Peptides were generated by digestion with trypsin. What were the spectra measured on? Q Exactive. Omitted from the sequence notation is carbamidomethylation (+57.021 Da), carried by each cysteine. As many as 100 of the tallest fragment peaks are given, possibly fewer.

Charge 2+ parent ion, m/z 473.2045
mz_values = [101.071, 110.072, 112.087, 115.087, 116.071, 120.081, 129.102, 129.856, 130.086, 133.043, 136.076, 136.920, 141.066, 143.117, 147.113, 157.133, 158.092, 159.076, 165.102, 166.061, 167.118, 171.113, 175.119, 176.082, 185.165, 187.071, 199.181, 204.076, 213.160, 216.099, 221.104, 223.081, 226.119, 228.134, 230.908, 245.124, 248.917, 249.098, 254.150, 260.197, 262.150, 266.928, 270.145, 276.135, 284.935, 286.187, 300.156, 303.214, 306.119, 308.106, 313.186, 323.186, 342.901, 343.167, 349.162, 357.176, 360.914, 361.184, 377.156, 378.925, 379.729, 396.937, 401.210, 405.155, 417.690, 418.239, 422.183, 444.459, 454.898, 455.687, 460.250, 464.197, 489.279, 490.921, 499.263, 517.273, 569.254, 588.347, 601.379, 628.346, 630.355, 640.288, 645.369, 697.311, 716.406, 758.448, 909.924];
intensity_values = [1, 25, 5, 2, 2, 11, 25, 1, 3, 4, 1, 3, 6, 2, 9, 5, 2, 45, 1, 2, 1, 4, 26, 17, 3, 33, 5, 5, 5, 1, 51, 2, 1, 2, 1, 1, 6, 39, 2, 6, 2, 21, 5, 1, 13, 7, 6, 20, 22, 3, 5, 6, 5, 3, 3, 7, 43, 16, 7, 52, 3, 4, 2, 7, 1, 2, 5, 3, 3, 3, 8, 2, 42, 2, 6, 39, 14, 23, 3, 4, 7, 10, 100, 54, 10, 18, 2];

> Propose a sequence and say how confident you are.
[Gln->pyro-Glu]-QHGAFCSR
ID confidence: near certain, 99%
Other candidates: n/a

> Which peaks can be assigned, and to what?
101.071 imm Q, 110.072 imm H, 112.087 imm R-NH3, 120.081 imm F, 133.043 imm C(cam), 158.092 y1-NH3, 175.119 y1, 221.104 a2, 245.124 y2-NH3, 249.098 b2, 262.150 y2, 276.135 int GAF, 306.119 b3, 349.162 y6²⁺, 377.156 b4, 405.155 y3-NH3, 417.690 y7²⁺, 422.183 y3, 464.197 precursor-H2O²⁺, 569.254 y4, 640.288 y5, 697.311 y6
Another precursor seems to contribute: DALGVADRK [z=2] - 147.113 y1, 187.071 b2, 300.156 b3, 303.214 y2, 357.176 b4, 418.239 y3, 489.279 y4, 588.347 y5, 645.369 y6